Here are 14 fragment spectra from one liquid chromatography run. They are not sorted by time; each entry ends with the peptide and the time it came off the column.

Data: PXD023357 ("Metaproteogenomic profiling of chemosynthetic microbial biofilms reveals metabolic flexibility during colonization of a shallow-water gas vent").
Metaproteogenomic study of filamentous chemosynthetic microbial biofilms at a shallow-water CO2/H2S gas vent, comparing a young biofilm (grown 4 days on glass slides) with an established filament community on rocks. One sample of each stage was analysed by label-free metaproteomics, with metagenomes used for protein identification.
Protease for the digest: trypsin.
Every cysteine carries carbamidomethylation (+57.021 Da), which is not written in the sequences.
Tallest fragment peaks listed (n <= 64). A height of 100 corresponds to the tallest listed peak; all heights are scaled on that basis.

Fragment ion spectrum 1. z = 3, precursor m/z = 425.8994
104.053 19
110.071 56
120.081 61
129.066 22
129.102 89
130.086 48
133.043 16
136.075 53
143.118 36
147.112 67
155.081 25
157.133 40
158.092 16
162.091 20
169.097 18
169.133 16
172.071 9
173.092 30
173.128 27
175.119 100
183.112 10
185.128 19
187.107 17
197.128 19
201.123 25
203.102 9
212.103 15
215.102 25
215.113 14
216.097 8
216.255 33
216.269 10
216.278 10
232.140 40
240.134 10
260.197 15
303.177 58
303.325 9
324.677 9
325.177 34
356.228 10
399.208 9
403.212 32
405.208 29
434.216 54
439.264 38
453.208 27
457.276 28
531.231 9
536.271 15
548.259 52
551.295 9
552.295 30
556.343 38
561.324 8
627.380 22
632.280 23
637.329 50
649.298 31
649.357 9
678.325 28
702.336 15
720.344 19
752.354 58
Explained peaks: 104.053 is Imm-M; 120.081 is b(3)-H2O^2; 158.092 is y(1)-NH3; 169.097 is b(2)-NH3; 175.119 is y(1); 215.113 is y(2)-NH3; 232.140 is y(2); 240.134 is b(3)-NH3; 303.177 is y(3); 356.228 is b(4); 434.216 is y(4); 439.264 is b(5)-H2O; 457.276 is b(5); 531.231 is y(5)-NH3; 548.259 is y(5); 556.343 is b(6); 627.380 is b(7); 632.280 is y(6)-NH3; 702.336 is y(7)-H2O; 720.344 is y(7)
Assignment: KGAVTVATNMAGR (secure)
tR = 46.0 min

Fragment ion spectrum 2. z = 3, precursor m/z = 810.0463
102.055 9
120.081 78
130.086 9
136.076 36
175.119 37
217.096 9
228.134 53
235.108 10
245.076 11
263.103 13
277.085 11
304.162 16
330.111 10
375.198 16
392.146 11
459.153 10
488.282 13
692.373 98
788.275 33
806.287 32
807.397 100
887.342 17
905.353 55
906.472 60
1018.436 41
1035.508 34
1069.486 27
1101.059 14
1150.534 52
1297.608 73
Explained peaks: 102.055 is a(1); 120.081 is Imm-F; 175.119 is y(1); 235.108 is int FD-CO; 245.076 is int DE; 263.103 is int FD; 277.085 is int M(+15.99)E; 304.162 is y(2); 330.111 is b(3)-H2O; 375.198 is y(3); 392.146 is int FDE; 459.153 is b(4)-H2O; 488.282 is y(4); 692.373 is y(6); 788.275 is b(7)-H2O; 806.287 is b(7); 807.397 is y(7); 887.342 is b(8)-H2O; 905.353 is b(8); 906.472 is y(8); 1018.436 is b(9); 1035.508 is y(9); 1150.534 is y(10); 1297.608 is y(11)
Assignment: EAM(+15.99)EEEAVLIFDEVDGFLAER (secure)
tR = 164.0 min

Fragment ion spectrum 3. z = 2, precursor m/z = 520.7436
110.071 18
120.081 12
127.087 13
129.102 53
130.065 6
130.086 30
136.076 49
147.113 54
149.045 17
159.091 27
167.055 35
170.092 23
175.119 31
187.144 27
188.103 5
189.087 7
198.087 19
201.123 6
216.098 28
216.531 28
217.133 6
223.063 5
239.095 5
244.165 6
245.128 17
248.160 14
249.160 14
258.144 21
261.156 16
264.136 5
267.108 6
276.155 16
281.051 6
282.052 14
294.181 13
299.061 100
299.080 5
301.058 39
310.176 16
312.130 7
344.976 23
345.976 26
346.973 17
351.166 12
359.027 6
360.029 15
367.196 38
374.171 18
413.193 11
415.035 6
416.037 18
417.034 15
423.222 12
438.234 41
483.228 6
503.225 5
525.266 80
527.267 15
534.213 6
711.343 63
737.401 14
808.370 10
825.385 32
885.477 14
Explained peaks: 129.102 is y(1)-H2O; 130.086 is y(1)-NH3; 136.076 is Imm-Y; 147.113 is y(1); 159.091 is Imm-W; 188.103 is a(3); 198.087 is b(3)-H2O; 216.098 is b(3); 310.176 is y(2); 312.130 is b(4)-H2O; 367.196 is y(3); 413.193 is y(7)^2; 438.234 is y(4); 483.228 is y(9)-H2O^2; 525.266 is y(5); 711.343 is y(6); 825.385 is y(7)
Assignment: GGTNWSAGYK (secure)
tR = 49.5 min

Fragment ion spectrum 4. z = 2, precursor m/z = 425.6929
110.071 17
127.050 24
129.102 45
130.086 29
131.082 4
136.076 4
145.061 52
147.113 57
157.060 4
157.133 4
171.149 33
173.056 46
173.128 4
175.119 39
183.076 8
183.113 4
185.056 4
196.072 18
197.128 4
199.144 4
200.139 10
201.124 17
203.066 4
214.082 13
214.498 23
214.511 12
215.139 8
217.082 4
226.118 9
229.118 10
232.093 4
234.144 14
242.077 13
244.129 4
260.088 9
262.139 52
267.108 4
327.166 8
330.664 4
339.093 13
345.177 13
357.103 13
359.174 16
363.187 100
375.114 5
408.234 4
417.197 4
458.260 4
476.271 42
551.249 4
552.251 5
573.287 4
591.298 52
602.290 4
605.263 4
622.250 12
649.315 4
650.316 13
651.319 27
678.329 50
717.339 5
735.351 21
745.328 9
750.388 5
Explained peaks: 129.102 is y(1)-H2O; 130.086 is y(1)-NH3; 145.061 is a(2); 147.113 is y(1); 173.056 is b(2); 185.056 is int SD-H2O; 197.128 is int IT-H2O; 201.124 is int DI-CO; 203.066 is int SD; 215.139 is int IT; 217.082 is int TD; 229.118 is int DI; 232.093 is a(3); 242.077 is b(3)-H2O; 244.129 is y(2)-H2O; 260.088 is b(3); 262.139 is y(2); 330.664 is y(6)-H2O^2; 345.177 is y(3)-H2O; 357.103 is b(4)-H2O; 359.174 is y(7)-H2O^2; 363.187 is y(3); 375.114 is b(4); 417.197 is int SDIT; 458.260 is y(4)-H2O; 476.271 is y(4); 573.287 is y(5)-H2O; 591.298 is y(5); 678.329 is y(6); 717.339 is y(7)-H2O; 735.351 is y(7)
Assignment: DGSDITDK (secure)
tR = 24.2 min

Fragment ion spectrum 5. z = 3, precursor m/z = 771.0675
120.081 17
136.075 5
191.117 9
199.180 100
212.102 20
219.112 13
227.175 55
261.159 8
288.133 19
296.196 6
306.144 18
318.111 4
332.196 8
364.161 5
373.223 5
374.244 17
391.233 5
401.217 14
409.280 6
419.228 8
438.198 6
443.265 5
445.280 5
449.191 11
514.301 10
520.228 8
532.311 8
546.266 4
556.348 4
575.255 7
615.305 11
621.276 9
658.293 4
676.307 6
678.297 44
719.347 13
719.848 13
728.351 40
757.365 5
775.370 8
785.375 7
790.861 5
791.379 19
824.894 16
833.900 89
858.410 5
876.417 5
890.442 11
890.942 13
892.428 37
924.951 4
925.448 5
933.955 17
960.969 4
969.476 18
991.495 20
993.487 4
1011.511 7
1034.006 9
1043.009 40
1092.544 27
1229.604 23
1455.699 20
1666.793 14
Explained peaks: 120.081 is Imm-F; 191.117 is int FA-CO; 199.180 is a(2); 212.102 is int PN; 219.112 is int FA; 227.175 is b(2); 261.159 is int IF; 288.133 is int FAS-H2O; 306.144 is int FAS; 332.196 is int IFA; 364.161 is int PEH; 374.244 is b(3); 419.228 is int IFAS; 438.198 is int PNPE; 445.280 is b(4); 449.191 is y(4); 514.301 is b(5)-H2O; 520.228 is y(5); 532.311 is b(5); 575.255 is int PNPEH; 615.305 is y(12)^2; 621.276 is y(6); 676.307 is int PNPEHT; 678.297 is y(7); 719.347 is y(14)-H2O^2; 719.848 is y(14)-H2O^2 isotope; 728.351 is y(14)^2; 785.375 is y(15)^2; 791.379 is y(8); 824.894 is y(16)-H2O^2; 833.900 is y(16)^2; 890.442 is y(17)^2; 890.942 is y(17)^2 isotope; 892.428 is y(9); 924.951 is y(18)-H2O^2; 925.448 is y(18)-NH3^2; 933.955 is y(18)^2; 960.969 is y(19)-NH3^2; 969.476 is y(19)^2; 991.495 is y(10); 1034.006 is y(20)-H2O^2; 1043.009 is y(20)^2; 1092.544 is y(11); 1229.604 is y(12); 1455.699 is y(14); 1666.793 is y(16)
Assignment: IIFASLPNPEHTVTIGTAGCGR (secure)
tR = 127.1 min

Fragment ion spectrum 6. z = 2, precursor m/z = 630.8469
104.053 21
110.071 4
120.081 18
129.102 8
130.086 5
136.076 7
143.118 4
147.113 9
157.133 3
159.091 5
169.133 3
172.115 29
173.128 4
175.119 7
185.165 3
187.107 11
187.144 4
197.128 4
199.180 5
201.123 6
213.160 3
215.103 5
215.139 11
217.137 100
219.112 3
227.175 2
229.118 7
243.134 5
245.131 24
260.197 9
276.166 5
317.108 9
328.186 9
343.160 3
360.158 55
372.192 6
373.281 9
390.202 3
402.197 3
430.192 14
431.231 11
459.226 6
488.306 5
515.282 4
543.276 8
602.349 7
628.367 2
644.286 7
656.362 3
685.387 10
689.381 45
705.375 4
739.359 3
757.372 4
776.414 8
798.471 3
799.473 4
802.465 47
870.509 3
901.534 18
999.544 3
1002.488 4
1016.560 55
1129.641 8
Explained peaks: 104.053 is Imm-M; 129.102 is y(1)-H2O; 130.086 is y(1)-NH3; 147.113 is y(1); 173.128 is int IS-CO; 185.165 is int VI-CO; 187.107 is int DV-CO; 199.180 is int LL-CO; 201.123 is int IS; 213.160 is int VI; 215.103 is int DV; 217.137 is a(2); 227.175 is int LL; 229.118 is int LD; 245.131 is b(2); 260.197 is y(2); 317.108 is int SND; 328.186 is int LDV; 343.160 is int NDL; 360.158 is b(3); 373.281 is y(3); 430.192 is int ISND; 431.231 is a(4); 459.226 is b(4); 488.306 is y(4); 602.349 is y(5); 689.381 is y(6); 802.465 is y(7); 901.534 is y(8); 1016.560 is y(9); 1129.641 is y(10)
Assignment: MLDVISNDLLK (secure)
tR = 130.6 min

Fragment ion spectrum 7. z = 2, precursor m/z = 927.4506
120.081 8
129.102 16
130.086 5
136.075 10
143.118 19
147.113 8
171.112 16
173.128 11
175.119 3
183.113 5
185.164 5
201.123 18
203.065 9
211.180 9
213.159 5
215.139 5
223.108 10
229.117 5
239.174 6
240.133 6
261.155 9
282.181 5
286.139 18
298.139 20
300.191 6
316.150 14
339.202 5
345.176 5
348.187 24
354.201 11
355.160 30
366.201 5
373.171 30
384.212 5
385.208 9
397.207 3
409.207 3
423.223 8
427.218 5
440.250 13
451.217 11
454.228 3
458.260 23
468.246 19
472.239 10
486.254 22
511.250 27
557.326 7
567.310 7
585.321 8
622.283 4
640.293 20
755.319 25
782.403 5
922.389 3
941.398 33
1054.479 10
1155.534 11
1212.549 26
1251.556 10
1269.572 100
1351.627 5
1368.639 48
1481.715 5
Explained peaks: 129.102 is y(1)-H2O; 130.086 is y(1)-NH3; 136.075 is Imm-Y; 143.118 is a(2); 147.113 is y(1); 171.112 is b(2); 173.128 is int SL-CO; 183.113 is int SL-H2O; 185.164 is int LV-CO; 201.123 is int SL; 203.065 is int DS; 213.159 is int LV; 215.139 is int TI; 229.117 is int LD; 261.155 is y(2); 282.181 is int SLV-H2O; 286.139 is b(3); 298.139 is int LDS-H2O; 300.191 is int SLV; 316.150 is int LDS; 345.176 is a(4); 348.187 is y(3); 355.160 is b(4)-H2O; 373.171 is b(4); 458.260 is a(5); 468.246 is b(5)-H2O; 486.254 is b(5); 511.250 is y(4); 557.326 is a(6); 567.310 is b(6)-H2O; 585.321 is b(6); 622.283 is y(5)-H2O; 640.293 is y(5); 755.319 is y(6); 782.403 is b(9)-H2O; 941.398 is y(7); 1054.479 is y(8); 1155.534 is y(9); 1212.549 is y(10); 1251.556 is y(11)-H2O; 1269.572 is y(11); 1368.639 is y(12); 1481.715 is y(13)
Assignment: GLDSLVGGTIWDEYSNK (secure)
tR = 136.1 min

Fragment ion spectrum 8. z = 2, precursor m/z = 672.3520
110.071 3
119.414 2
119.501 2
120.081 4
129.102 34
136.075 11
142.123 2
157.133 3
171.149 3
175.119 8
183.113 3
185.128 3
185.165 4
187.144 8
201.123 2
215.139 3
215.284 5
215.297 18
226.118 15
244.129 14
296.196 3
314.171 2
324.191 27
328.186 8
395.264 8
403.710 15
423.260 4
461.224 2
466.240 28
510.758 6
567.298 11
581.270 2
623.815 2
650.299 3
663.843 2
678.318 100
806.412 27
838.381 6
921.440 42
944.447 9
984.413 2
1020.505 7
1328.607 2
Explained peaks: 136.075 is Imm-Y; 175.119 is y(1); 183.113 is a(2); 244.129 is int DK; 296.196 is a(3); 324.191 is b(3); 328.186 is int LVD; 395.264 is a(4); 403.710 is y(7)^2; 423.260 is b(4); 461.224 is y(8)^2; 466.240 is y(4); 510.758 is y(9)^2; 567.298 is y(10)^2; 581.270 is y(5); 678.318 is y(6); 806.412 is y(7); 921.440 is y(8); 1020.505 is y(9)
Assignment: (-17.03)-QVLVDKPDYAGR (secure)
tR = 75.4 min

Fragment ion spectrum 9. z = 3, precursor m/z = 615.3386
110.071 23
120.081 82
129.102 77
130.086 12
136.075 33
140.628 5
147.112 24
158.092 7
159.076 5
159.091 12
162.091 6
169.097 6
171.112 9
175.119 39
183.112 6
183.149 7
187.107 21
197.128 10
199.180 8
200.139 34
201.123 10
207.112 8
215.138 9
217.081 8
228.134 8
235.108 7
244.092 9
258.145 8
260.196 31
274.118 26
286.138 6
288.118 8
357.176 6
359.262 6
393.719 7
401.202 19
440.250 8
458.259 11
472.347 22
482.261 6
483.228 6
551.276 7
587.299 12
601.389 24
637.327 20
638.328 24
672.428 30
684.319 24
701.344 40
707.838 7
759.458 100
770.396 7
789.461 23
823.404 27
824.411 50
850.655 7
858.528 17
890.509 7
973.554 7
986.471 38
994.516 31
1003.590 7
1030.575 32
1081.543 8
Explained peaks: 129.102 is y(1)-H2O; 130.086 is y(1)-NH3; 147.112 is y(1); 217.081 is b(2); 258.145 is int VSA; 260.196 is y(2); 286.138 is int IGD; 288.118 is int SAE; 357.176 is int LEN; 359.262 is y(3); 401.202 is int SAEL; 440.250 is b(4)-H2O; 458.259 is b(4); 472.347 is y(4); 587.299 is b(5); 601.389 is y(5); 672.428 is y(6); 684.319 is b(6)-NH3; 701.344 is b(6); 759.458 is y(7); 858.528 is y(8); 973.554 is y(9); 986.471 is b(9); 1030.575 is y(10)
Assignment: TDKLENIGDVSAELVLK (secure)
tR = 126.5 min

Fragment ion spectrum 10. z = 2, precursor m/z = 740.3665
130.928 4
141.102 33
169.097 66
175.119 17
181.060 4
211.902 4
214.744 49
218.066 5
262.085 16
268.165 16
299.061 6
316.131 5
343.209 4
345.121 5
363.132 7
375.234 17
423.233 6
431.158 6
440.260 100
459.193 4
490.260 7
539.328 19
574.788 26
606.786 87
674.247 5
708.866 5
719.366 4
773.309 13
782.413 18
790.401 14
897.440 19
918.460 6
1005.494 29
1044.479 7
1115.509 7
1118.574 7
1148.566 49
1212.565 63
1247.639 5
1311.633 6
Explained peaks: 141.102 is a(2); 169.097 is b(2); 175.119 is y(1); 268.165 is b(3); 316.131 is int PAM(+15.99); 343.209 is y(3); 423.233 is y(4)-NH3; 431.158 is int PAM(+15.99)D; 440.260 is y(4); 539.328 is y(5); 574.788 is y(11)-CH4SO^2; 606.786 is y(11)^2; 674.247 is int PAM(+15.99)DNE; 782.413 is y(7); 897.440 is y(8); 1044.479 is y(9); 1115.509 is y(10); 1148.566 is y(11)-CH4SO; 1212.565 is y(11); 1247.639 is y(12)-CH4SO; 1311.633 is y(12)
Assignment: APVPAM(+15.99)DNEVPPAR (secure)
tR = 50.8 min

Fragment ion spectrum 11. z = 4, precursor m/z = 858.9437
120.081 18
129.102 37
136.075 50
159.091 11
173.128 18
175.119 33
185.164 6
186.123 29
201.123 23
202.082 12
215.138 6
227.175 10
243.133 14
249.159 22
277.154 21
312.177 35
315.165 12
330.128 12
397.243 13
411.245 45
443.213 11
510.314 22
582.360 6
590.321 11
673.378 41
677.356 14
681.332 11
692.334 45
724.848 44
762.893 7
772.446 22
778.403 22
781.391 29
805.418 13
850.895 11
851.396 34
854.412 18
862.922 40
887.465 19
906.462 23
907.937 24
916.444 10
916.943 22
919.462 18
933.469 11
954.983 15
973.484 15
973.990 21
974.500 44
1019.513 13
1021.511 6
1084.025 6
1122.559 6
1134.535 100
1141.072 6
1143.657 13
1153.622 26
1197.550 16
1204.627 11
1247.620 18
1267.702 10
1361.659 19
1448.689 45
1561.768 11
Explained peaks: 136.075 is Imm-Y; 173.128 is int VT-CO; 175.119 is y(1); 186.123 is b(2); 201.123 is int VT; 202.082 is int SN; 215.138 is int LE-CO; 243.133 is int LE; 249.159 is int LY-CO; 277.154 is int LY; 312.177 is y(2); 315.165 is int LSN; 330.128 is int EEA; 397.243 is int PVTV; 411.245 is y(3); 443.213 is int ALEE; 510.314 is y(4); 582.360 is b(6); 673.378 is y(5); 681.332 is y(11)^2; 724.848 is y(12)^2; 762.893 is b(16)^2; 772.446 is y(6); 781.391 is y(13)^2; 854.412 is y(14)-NH3^2; 862.922 is y(14)^2; 887.465 is y(7); 919.462 is y(15)^2; 954.983 is y(16)^2; 974.500 is y(8); 1019.513 is y(17)^2; 1084.025 is y(18)^2; 1134.535 is y(9); 1153.622 is b(13); 1247.620 is y(10); 1361.659 is y(11); 1448.689 is y(12); 1561.768 is y(13)
Assignment: GKPVTVLGGGDTALEEALYLSNICSDVYVVHR (secure)
tR = 144.9 min

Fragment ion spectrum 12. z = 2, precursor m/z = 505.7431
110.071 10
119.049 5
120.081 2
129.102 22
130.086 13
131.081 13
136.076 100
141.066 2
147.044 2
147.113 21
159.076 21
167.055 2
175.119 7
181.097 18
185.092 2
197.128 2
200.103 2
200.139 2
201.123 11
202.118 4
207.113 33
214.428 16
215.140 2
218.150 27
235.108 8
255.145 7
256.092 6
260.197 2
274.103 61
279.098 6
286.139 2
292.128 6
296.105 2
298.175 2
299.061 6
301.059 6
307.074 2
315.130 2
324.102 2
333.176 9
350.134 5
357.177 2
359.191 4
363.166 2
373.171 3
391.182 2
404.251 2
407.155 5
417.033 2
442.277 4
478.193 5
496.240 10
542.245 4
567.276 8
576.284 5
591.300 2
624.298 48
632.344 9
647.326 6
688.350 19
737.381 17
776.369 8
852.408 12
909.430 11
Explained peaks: 129.102 is y(1)-H2O; 130.086 is y(1)-NH3; 131.081 is a(2); 136.076 is Imm-Y; 141.066 is b(2)-H2O; 147.113 is y(1); 159.076 is b(2); 200.139 is y(2)-H2O; 201.123 is y(2)-NH3; 207.113 is int AY-CO; 218.150 is y(2); 235.108 is int AY; 256.092 is b(3)-H2O; 274.103 is b(3); 279.098 is int YD; 286.139 is int GDL; 292.128 is int GAY; 333.176 is y(3); 350.134 is int AYD; 357.177 is int DLGA; 407.155 is int GAYD; 496.240 is y(4); 567.276 is y(5); 624.298 is y(6); 737.381 is y(7); 852.408 is y(8); 909.430 is y(9)
Assignment: TGDLGAYDAK (secure)
tR = 43.9 min

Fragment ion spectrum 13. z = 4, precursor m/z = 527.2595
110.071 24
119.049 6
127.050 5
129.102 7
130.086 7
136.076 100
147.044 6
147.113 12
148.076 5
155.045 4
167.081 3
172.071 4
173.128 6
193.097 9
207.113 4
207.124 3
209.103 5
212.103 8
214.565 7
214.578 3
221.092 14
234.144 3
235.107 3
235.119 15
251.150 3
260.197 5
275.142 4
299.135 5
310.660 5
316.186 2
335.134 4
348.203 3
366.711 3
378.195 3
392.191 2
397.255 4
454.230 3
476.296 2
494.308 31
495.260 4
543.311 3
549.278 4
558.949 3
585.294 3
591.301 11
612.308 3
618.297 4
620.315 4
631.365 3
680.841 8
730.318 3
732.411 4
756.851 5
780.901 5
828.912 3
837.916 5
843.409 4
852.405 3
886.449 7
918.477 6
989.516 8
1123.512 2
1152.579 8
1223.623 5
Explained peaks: 110.071 is Imm-H; 129.102 is y(1)-H2O; 130.086 is y(1)-NH3; 136.076 is Imm-Y; 147.113 is y(1); 172.071 is int GN; 193.097 is a(2); 207.113 is int AY-CO; 207.124 is int HP-CO; 209.103 is int HA; 212.103 is int NP; 221.092 is b(2); 235.107 is int AY; 235.119 is int HP; 251.150 is int LH; 260.197 is y(2); 299.135 is int PNS; 316.186 is y(5)^2; 335.134 is b(3); 348.203 is int PHI; 366.711 is y(6)^2; 397.255 is y(3); 454.230 is y(12)^3; 476.296 is y(4)-H2O; 494.308 is y(4); 495.260 is y(9)^2; 549.278 is int PNSLH; 558.949 is y(15)^3; 591.301 is y(16)^3; 612.308 is y(11)^2; 620.315 is int PNSLHA; 631.365 is y(5); 680.841 is y(12)^2; 732.411 is y(6); 780.901 is y(14)^2; 828.912 is y(15)-H2O^2; 837.916 is y(15)^2; 886.449 is y(16)^2; 918.477 is y(8); 989.516 is y(9); 1152.579 is y(10); 1223.623 is y(11)
Assignment: YGNPNSLHAYAGETHPHIK (secure)
tR = 52.0 min

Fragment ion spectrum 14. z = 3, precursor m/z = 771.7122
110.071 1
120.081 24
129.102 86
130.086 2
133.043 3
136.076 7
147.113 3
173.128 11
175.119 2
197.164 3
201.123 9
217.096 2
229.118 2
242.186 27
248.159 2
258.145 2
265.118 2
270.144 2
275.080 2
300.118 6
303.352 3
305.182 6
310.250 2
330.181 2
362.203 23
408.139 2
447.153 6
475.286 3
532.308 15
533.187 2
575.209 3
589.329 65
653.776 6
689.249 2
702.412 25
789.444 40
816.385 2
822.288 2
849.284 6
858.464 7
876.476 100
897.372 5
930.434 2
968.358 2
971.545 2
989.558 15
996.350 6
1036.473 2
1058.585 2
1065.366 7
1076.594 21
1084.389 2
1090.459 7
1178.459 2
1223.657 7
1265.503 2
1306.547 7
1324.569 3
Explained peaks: 120.081 is Imm-F; 129.102 is y(1)-H2O; 130.086 is y(1)-NH3; 133.043 is Imm-C(cam); 147.113 is y(1); 173.128 is int SI-CO; 201.123 is int SI; 242.186 is b(2); 248.159 is y(2); 258.145 is y(6)-NH3^2; 275.080 is int GGC; 300.118 is int PSD; 305.182 is y(3); 362.203 is y(4); 447.153 is int PSDM(+15.99); 475.286 is y(5); 532.308 is y(6); 575.209 is int PSDM(+15.99)Q; 589.329 is y(7); 653.776 is b(12)-H2O^2; 702.412 is y(8); 789.444 is y(9); 816.385 is b(7); 858.464 is y(10)-H2O; 876.476 is y(10); 930.434 is b(9); 971.545 is y(11)-H2O; 989.558 is y(11); 1036.473 is y(21)^2; 1058.585 is y(12)-H2O; 1076.594 is y(12); 1090.459 is b(10); 1223.657 is y(13); 1306.547 is b(12)-H2O; 1324.569 is b(12)
Assignment: LKPSDM(+15.99)QGGCFSISSLGGIGGTK (secure)
tR = 114.3 min